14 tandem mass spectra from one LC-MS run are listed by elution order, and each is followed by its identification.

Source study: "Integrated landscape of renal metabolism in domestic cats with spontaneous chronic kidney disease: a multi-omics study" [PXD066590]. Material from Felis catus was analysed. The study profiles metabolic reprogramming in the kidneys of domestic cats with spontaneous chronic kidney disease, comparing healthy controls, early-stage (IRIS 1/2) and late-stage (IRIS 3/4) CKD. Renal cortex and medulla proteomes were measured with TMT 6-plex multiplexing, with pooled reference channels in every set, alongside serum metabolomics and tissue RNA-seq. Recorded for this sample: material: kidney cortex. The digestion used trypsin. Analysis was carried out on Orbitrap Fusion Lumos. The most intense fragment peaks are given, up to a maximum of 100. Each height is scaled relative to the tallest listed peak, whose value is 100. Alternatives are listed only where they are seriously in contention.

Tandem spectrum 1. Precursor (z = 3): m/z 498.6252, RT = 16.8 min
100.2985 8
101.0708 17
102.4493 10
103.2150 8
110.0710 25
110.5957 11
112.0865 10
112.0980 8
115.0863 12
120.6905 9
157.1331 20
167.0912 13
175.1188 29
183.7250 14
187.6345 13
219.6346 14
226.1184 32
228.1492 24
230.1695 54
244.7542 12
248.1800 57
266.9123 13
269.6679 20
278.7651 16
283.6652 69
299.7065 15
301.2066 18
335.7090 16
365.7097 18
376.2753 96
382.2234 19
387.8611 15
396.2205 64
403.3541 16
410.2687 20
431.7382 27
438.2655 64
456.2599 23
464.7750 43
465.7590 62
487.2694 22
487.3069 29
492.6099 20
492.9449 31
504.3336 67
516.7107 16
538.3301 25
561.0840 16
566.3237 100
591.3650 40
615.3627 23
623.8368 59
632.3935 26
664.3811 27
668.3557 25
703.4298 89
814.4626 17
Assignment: (tmt)-AHQPQAQQK(tmt) (0.99)
Source protein: Papilin, proteoglycan like sulfated glycoprotein (PAPLN, A0ABI7ZKJ8)
Neutral mass: 1492.854 Da
Annotated peaks: immonium Q (101.0708); immonium H (110.0710); b2^2+ (219.6346); int. QP (226.1184); cleaved tag (230.1695); b3^2+ (283.6652); b1 (301.2066); y1 (376.2753); b5^2+ (396.2205); a2 (410.2687); b6^2+ (431.7382); b2 (438.2655); y6-NH3^2+ (456.2599); y6^2+ (464.7750); y2-NH3 (487.3069); prec-NH3^3+ (492.9449); y2 (504.3336); a3 (538.3301); b3 (566.3237); y3-NH3 (615.3627); y3 (632.3935); y4 (703.4298); y5-NH3 (814.4626)

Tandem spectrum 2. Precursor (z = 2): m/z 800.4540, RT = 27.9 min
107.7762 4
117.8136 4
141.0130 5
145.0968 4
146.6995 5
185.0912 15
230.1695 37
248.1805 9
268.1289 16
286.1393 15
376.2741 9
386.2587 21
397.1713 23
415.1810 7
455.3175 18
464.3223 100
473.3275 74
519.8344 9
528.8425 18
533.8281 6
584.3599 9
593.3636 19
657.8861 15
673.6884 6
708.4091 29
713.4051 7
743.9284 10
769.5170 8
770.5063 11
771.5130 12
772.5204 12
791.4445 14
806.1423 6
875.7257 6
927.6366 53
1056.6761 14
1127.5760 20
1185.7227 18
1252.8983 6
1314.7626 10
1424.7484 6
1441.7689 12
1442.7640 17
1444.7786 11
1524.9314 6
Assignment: (ac)-AATEEEPK(tmt)PK(tmt) (0.99)
Source protein: Adenosine kinase (ADK, A0ABI8A0N5)
Neutral mass: 1598.893 Da
Annotated peaks: b2 (185.0912); cleaved tag (230.1695); b3-H2O (268.1289); b3 (286.1393); y1 (376.2741); b4-H2O (397.1713); b4 (415.1810); y2-H2O (455.3175); y2 (473.3275); y5-H2O^2+ (519.8344); y5^2+ (528.8425); y6-H2O^2+ (584.3599); y6^2+ (593.3636); y7^2+ (657.8861); y8^2+ (708.4091); int. EEPK(tmt) (713.4051); y9^2+ (743.9284); prec-H2O^2+ (791.4445); y4 (927.6366); y5 (1056.6761); b8 (1127.5760); y6 (1185.7227); y7 (1314.7626)

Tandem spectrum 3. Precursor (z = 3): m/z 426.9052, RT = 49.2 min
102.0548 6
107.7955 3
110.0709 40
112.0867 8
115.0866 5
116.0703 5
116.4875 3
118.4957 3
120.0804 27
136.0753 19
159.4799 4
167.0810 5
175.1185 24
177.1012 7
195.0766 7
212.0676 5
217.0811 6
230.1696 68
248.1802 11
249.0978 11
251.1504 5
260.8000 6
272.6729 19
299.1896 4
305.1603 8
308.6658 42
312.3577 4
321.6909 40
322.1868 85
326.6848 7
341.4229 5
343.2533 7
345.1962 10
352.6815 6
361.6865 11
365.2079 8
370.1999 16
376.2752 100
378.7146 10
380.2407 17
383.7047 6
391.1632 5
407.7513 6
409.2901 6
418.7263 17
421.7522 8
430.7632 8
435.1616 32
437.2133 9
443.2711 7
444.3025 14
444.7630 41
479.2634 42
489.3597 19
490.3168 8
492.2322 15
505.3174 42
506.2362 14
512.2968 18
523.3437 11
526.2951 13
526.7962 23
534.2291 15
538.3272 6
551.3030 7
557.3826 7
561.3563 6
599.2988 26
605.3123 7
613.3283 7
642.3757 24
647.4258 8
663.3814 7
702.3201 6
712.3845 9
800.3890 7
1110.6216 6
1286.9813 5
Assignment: (tmt)-DRDIIDFR (0.99)
Source protein: Vacuolar protein sorting 13 homolog C (VPS13C, A0ABI7ZRU8)
Neutral mass: 1277.694 Da
Annotated peaks: immonium R-NH3 (112.0867); immonium F (120.0804); y1 (175.1185); cleaved tag (230.1696); b2^2+ (251.1504); y2-NH3 (305.1603); b3^2+ (308.6658); y2 (322.1868); b1 (345.1962); b4^2+ (365.2079); b5^2+ (421.7522); y3 (437.2133); b6^2+ (479.2634); b3-NH3 (599.2988); y5 (663.3814); b4-NH3 (712.3845)

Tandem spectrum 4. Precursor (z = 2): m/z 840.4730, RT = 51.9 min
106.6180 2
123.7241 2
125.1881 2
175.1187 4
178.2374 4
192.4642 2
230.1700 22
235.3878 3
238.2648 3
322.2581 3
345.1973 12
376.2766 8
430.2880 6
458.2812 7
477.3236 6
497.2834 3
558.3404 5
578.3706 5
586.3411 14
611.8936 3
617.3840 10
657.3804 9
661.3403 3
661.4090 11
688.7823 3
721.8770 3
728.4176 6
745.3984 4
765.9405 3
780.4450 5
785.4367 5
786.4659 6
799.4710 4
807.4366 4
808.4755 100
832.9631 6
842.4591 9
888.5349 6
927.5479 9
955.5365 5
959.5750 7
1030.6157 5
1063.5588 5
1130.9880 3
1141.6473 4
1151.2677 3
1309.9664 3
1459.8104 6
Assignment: (tmt)-DIQAAGGIM(ox)TTK(tmt) (0.99)
Source protein: Glutathione hydrolase (GGT1, A0ABI7Z0N0)
Neutral mass: 1678.931 Da
Annotated peaks: cleaved tag (230.1700); b1 (345.1973); y1 (376.2766); a2 (430.2880); b2 (458.2812); y2 (477.3236); a3 (558.3404); y3 (578.3706); b3 (586.3411); b4 (657.3804); y4-CH4SO (661.4090); b5 (728.4176); b6 (785.4367); prec-CH4SO^2+ (808.4755); b7 (842.4591); y7-CH4SO (888.5349); a8 (927.5479); b8 (955.5365); y8-CH4SO (959.5750); y9-CH4SO (1030.6157)

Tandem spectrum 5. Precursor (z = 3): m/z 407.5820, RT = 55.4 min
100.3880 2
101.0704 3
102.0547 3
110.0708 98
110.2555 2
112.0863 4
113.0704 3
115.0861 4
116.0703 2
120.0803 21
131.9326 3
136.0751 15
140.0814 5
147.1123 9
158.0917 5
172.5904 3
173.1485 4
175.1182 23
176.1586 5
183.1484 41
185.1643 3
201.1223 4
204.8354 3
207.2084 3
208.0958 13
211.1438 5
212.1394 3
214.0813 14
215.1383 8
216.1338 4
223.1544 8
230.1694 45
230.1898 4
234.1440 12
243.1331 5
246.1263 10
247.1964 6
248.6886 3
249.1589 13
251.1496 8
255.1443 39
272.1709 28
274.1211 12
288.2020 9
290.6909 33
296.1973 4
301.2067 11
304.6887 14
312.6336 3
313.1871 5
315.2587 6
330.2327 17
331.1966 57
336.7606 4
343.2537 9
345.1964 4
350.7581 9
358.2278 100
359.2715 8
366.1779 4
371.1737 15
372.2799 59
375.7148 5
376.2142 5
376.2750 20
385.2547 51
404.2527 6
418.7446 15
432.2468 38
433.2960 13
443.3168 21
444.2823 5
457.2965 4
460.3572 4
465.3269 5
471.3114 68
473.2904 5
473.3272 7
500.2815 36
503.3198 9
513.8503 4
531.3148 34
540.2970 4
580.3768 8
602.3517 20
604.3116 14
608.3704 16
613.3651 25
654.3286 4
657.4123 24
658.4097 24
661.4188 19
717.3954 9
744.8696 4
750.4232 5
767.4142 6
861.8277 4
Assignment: (tmt)-QIHIDIPR (0.99)
Neutral mass: 1219.724 Da
Annotated peaks: immonium Q (101.0704); immonium H (110.0708); immonium R-NH3 (112.0863); y1-NH3 (158.0917); y1 (175.1182); int. IP-CO (183.1484); int. IP (211.1438); int. IH-CO (223.1544); cleaved tag (230.1694); int. IH (251.1496); y2-NH3 (255.1443); y2 (272.1709); b3^2+ (304.6887); a1 (330.2327); b1 (358.2278); int. HID (366.1779); y6^2+ (375.7148); y3 (385.2547); b5^2+ (418.7446); a2 (443.3168); b2 (471.3114); y4 (500.2815); a3 (580.3768); b3 (608.3704); y5 (613.3651); y6 (750.4232)

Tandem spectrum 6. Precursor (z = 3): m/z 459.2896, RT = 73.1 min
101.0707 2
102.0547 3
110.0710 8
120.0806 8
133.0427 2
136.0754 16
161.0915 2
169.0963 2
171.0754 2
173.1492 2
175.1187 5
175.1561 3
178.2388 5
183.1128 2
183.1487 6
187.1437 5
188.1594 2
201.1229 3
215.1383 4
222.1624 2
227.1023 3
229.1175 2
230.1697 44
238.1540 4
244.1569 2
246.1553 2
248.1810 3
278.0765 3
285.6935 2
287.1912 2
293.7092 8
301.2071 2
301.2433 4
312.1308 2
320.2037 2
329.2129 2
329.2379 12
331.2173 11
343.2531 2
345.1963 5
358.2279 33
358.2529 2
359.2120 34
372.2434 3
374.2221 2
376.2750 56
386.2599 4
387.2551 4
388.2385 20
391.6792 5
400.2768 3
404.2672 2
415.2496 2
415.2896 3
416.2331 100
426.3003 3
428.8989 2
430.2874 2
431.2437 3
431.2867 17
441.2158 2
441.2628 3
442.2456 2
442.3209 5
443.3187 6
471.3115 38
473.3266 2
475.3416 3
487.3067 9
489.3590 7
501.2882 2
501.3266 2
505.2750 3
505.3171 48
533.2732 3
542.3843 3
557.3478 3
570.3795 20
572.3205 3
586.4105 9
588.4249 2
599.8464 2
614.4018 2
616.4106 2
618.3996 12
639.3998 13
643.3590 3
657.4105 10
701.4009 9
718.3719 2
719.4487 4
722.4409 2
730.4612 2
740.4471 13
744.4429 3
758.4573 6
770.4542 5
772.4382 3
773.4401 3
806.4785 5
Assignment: (tmt)-QLVSTLEK(tmt) (0.99)
Source protein: Myosin heavy chain 14 (MYH14, A0ABI8A7B1)
Neutral mass: 1374.847 Da
Annotated peaks: immonium Q (101.0707); immonium E (102.0547); cleaved tag (230.1697); y2-H2O^2+ (244.1569); b1 (358.2279); y1 (376.2750); a2 (443.3187); b2 (471.3115); y2-H2O (487.3067); y2 (505.3171); a3 (542.3843); b3 (570.3795); y3 (618.3996); b4-H2O (639.3998); b4 (657.4105); y4 (719.4487); a5 (730.4612); b5-H2O (740.4471); b5 (758.4573); y5 (806.4785)

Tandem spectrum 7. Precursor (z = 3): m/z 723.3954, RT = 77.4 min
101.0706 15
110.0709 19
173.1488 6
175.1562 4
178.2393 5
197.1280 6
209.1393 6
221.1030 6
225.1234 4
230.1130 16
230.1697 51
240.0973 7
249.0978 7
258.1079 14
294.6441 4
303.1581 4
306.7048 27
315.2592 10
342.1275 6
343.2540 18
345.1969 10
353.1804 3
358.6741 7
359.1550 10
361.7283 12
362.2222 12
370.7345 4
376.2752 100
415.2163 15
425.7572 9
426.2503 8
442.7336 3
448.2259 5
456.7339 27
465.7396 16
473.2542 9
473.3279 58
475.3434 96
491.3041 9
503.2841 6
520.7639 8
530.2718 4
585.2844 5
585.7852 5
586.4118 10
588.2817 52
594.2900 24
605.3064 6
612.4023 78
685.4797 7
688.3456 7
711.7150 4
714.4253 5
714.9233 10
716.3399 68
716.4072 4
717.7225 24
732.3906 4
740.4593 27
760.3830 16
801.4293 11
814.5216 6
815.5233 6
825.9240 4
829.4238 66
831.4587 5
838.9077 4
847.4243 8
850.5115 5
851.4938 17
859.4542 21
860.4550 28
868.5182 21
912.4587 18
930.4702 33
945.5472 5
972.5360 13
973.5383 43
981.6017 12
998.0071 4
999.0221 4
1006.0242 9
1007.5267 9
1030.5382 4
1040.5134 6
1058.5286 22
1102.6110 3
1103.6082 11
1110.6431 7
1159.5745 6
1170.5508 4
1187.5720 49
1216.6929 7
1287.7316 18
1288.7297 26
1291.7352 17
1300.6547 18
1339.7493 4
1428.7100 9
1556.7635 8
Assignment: (tmt)-DQDQLTQELQQHVK(tmt) (0.99)
Source protein: medium-chain acyl-CoA ligase (ACSM1, A0ABI7Z394)
Neutral mass: 2167.164 Da
Annotated peaks: immonium Q (101.0706); immonium H (110.0709); int. TQ (230.1130); cleaved tag (230.1697); int. QE-H2O (240.0973); int. QE (258.1079); y3^2+ (306.7048); b1 (345.1969); int. TQE (359.1550); y4-NH3^2+ (362.2222); y4^2+ (370.7345); y1 (376.2752); y5-NH3^2+ (426.2503); b2 (473.2542); y2 (475.3434); y6^2+ (491.3041); b3 (588.2817); y3 (612.4023); a4 (688.3456); b4 (716.3399); prec-NH3^3+ (717.7225); y4 (740.4593); a5 (801.4293); b5 (829.4238); b12-NH3^2+ (838.9077); b12^2+ (847.4243); y5-NH3 (851.4938); y5 (868.5182); b6-H2O (912.4587); b6 (930.4702); y6 (981.6017); a7 (1030.5382); b7-H2O (1040.5134); b7 (1058.5286); y7 (1110.6431); a8 (1159.5745); b8-NH3 (1170.5508); b8 (1187.5720); b9 (1300.6547); y9 (1339.7493); b10 (1428.7100); b11 (1556.7635)
Apparently also in the isolation window: (tmt)-IC(cam)QEVLPK(tmt)/2 at m/z 722.93, with y2 (473.3279); b2 (503.2841); y3 (586.4118); y4 (685.4797); b4 (760.3830); y5 (814.5216); b5 (859.4542); b6 (972.5360); y7 (1102.6110)

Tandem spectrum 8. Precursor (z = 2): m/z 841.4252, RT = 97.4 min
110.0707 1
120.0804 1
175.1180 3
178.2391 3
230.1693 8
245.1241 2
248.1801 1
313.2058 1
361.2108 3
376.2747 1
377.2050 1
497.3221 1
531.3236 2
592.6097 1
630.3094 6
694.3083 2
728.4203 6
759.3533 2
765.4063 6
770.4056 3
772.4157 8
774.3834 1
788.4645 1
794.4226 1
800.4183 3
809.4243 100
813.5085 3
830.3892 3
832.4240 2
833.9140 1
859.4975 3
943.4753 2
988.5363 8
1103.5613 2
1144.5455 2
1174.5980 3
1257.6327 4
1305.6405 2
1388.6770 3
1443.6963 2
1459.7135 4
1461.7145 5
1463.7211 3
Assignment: (tmt)-M(ox)MADEALGSGLVSR (0.90)
Source protein: Enoyl-CoA hydratase 1 (ECH1, A0ABI8AAK7)
Neutral mass: 1680.836 Da
Annotated peaks: y1 (175.1180); cleaved tag (230.1693); y2-NH3 (245.1241); b1 (377.2050); y5 (531.3236); b4-CH4SO (630.3094); b4 (694.3083); b5-CH4SO (759.3533); y8 (788.4645); prec-CH4SO^2+ (809.4243); b6-CH4SO (830.3892); prec-H2O^2+ (832.4240); y9 (859.4975); b7-CH4SO (943.4753); y10 (988.5363); y11 (1103.5613); b10-CH4SO (1144.5455); y12 (1174.5980); b11-CH4SO (1257.6327); y13 (1305.6405)

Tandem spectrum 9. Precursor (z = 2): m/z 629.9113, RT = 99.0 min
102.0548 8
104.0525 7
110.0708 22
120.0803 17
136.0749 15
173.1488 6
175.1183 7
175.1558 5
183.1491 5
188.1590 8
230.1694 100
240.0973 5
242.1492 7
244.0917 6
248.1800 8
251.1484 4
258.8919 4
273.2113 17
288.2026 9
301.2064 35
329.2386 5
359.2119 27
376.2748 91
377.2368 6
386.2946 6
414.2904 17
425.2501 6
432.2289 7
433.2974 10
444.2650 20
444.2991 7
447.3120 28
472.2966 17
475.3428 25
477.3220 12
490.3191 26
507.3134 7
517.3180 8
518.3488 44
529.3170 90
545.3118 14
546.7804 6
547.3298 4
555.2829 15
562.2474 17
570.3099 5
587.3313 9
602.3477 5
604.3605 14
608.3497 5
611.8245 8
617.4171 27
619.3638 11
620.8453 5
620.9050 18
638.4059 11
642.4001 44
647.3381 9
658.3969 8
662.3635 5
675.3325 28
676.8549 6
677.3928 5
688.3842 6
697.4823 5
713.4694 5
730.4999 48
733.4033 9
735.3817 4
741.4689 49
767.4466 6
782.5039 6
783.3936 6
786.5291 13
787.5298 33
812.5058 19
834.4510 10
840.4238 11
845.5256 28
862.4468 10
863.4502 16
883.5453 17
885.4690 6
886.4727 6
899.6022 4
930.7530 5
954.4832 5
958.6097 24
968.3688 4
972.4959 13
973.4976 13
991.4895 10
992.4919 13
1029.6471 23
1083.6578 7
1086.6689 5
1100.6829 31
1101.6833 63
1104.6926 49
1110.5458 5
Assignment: (tmt)-ALDLVAAK(tmt) (0.99)
Source protein: PCI domain-containing protein (PSMD3, A0ABI7ZCA6)
Neutral mass: 1257.808 Da
Annotated peaks: cleaved tag (230.1694); int. VAA (242.1492); a1 (273.2113); b1 (301.2064); y1 (376.2748); a2 (386.2946); b2 (414.2904); y2 (447.3120); y3 (518.3488); b3 (529.3170); y4 (617.4171); prec-H2O^2+ (620.9050); b4 (642.4001); y5-NH3 (713.4694); y5 (730.4999); b5 (741.4689); b6 (812.5058); y6 (845.5256); b7 (883.5453); y7 (958.6097)

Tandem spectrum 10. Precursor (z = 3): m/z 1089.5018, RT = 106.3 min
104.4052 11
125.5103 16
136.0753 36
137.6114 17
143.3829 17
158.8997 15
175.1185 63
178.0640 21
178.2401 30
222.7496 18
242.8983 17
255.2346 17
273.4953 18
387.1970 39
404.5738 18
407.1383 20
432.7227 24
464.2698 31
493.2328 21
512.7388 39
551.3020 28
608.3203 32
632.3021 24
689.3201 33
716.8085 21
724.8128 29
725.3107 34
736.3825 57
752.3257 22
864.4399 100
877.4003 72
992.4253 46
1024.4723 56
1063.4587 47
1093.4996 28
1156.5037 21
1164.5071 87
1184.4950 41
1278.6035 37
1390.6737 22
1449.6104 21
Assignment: (tmt)-YASGQQC(cam)C(cam)YTAAGTQLLTADSTGGSTPDR (0.99)
Source protein: Sushi domain containing 2 (SUSD2, A0ABI7ZJR8)
Neutral mass: 3265.484 Da
Annotated peaks: immonium Y (136.0753); y1 (175.1185); y3 (387.1970); b2 (464.2698); b3 (551.3020); b4 (608.3203); y6 (632.3021); y7 (689.3201); b5 (736.3825); b6 (864.4399); y9 (877.4003); y10 (992.4253); b7 (1024.4723); y11 (1063.4587); a8 (1156.5037); y12 (1164.5071); b8 (1184.4950); y14 (1390.6737)

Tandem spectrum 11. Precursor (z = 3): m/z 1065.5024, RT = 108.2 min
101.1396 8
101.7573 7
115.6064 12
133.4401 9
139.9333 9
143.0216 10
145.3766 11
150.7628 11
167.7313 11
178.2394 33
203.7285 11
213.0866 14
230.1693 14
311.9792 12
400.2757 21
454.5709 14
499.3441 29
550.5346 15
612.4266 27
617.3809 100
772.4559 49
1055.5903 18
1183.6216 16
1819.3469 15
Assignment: (tmt)-AVVLC(cam)PDAQSQC(cam)PDGSTC(cam)C(cam)ELPSGK(tmt) (0.90)
Source protein: G-protein coupled receptors family 2 profile 1 domain-containing protein (GRN, A0ABI7ZKN1)
Neutral mass: 3193.485 Da
Annotated peaks: int. PD (213.0866); cleaved tag (230.1693); b2 (400.2757); b3 (499.3441); b4 (612.4266); y4 (617.3809); b5 (772.4559); b9 (1183.6216)

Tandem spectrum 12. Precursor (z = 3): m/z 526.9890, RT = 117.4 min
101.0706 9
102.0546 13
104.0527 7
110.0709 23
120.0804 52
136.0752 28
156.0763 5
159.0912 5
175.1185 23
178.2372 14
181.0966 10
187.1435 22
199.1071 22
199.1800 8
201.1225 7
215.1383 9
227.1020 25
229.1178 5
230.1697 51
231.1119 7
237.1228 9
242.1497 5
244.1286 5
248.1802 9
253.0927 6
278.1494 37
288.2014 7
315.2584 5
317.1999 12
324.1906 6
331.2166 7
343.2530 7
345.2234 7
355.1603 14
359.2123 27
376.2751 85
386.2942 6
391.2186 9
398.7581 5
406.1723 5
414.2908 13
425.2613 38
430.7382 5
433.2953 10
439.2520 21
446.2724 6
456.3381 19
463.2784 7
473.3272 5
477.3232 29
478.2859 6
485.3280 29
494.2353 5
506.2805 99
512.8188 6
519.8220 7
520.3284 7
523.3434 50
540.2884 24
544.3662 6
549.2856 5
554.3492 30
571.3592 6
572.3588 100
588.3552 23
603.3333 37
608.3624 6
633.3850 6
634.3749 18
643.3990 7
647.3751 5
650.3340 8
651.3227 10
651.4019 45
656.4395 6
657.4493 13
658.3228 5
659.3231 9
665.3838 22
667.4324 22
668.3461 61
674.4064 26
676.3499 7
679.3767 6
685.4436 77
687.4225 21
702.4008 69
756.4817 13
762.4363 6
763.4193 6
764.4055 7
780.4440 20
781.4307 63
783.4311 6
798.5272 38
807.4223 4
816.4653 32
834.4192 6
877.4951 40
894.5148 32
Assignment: (tmt)-ALASILLQDHIR (0.99)
Source protein: GB1/RHD3-type G domain-containing protein (ATL3, A0ABI8AGF4)
Neutral mass: 1577.945 Da
Annotated peaks: immonium Q (101.0706); immonium H (110.0709); y1 (175.1185); cleaved tag (230.1697); y2 (288.2014); a2 (386.2942); y6^2+ (391.2186); b2 (414.2908); y3 (425.2613); y7-NH3^2+ (439.2520); b3 (485.3280); int. LQDH (494.2353); y4 (540.2884); a4 (544.3662); b4-H2O (554.3492); b4 (572.3588); y5-H2O (650.3340); y5-NH3 (651.3227); a5 (657.4493); b5-H2O (667.4324); y5 (668.3461); b5 (685.4436); y6-H2O (763.4193); y6-NH3 (764.4055); y6 (781.4307); b6 (798.5272); y7-NH3 (877.4951); y7 (894.5148)
Apparently also in the isolation window: (tmt)-EFPVPEQFK(tmt)/3 at m/z 526.97, with y1 (376.2751); b2 (506.2805); y2 (523.3434); b3 (603.3333); y3 (651.4019); b4 (702.4008); y4 (780.4440)

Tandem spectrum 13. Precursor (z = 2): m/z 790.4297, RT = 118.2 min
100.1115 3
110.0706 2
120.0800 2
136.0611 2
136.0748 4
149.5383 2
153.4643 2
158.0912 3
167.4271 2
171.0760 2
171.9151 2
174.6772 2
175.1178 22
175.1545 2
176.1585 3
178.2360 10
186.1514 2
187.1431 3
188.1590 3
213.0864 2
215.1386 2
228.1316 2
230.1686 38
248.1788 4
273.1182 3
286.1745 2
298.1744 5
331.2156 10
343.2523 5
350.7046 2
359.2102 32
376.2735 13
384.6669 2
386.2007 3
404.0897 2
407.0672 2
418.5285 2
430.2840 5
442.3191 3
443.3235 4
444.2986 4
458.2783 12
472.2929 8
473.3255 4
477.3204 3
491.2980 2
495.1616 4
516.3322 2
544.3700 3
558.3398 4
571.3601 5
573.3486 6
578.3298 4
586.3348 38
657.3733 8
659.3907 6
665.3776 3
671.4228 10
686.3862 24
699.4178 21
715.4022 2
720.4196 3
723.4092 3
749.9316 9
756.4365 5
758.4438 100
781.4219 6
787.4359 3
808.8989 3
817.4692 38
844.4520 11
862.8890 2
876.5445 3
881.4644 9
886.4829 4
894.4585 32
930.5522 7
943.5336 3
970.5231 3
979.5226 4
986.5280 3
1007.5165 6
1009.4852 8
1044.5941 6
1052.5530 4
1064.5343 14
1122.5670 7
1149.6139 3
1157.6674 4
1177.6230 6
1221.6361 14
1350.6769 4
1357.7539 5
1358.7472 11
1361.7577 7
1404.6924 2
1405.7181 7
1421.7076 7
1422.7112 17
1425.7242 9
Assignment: (tmt)-EVIDTGYGILDR (0.99)
Source protein: Protein canopy homolog 3 (CNPY3, A0ABI8AFZ5)
Neutral mass: 1578.845 Da
Annotated peaks: immonium Y (136.0748); y1-NH3 (158.0912); y1 (175.1178); cleaved tag (230.1686); y2-NH3 (273.1182); a1 (331.2156); b1 (359.2102); y3-NH3 (386.2007); a2 (430.2840); b2 (458.2783); b3 (571.3601); b4 (686.3862); prec-H2O^2+ (781.4219); b5 (787.4359); b6 (844.4520); y8 (894.4585); a7 (979.5226); b7 (1007.5165); y9 (1009.4852); b8 (1064.5343); y10 (1122.5670); b9 (1177.6230); y11 (1221.6361); b11 (1405.7181)

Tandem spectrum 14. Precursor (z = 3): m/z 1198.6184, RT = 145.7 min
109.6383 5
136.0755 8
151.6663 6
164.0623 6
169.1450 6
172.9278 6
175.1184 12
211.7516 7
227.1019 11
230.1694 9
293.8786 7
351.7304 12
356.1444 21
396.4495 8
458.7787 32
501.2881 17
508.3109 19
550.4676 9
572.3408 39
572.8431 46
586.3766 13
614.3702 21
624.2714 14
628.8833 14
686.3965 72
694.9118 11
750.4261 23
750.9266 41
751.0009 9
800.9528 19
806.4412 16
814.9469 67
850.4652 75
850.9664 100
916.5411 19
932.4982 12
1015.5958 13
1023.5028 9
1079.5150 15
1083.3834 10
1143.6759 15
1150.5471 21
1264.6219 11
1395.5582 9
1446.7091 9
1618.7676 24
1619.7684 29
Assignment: (tmt)-K(tmt)DVDVQIDQEAYLPEEIAGGVEIYNGDR (0.99)
Source protein: ATPase H+ transporting V1 subunit E1 (ATP6V1E1, A0ABI7Z0R8)
Neutral mass: 3592.833 Da
Annotated peaks: immonium Y (136.0755); y1 (175.1184); int. PE (227.1019); cleaved tag (230.1694); b2^2+ (351.7304); int. PEE (356.1444); b4^2+ (458.7787); b5^2+ (508.3109); b6^2+ (572.3408); b6^2+ iso1 (572.8431); y5 (624.2714); b7^2+ (628.8833); b8^2+ (686.3965); b9^2+ (750.4261); b9^2+ iso1 (750.9266); b10-NH3^2+ (806.4412); b10^2+ (814.9469); b11^2+ (850.4652); b11^2+ iso1 (850.9664); b4 (916.5411); y10 (1079.5150); b6 (1143.6759); y11 (1150.5471); y15 (1618.7676); y15 iso1 (1619.7684)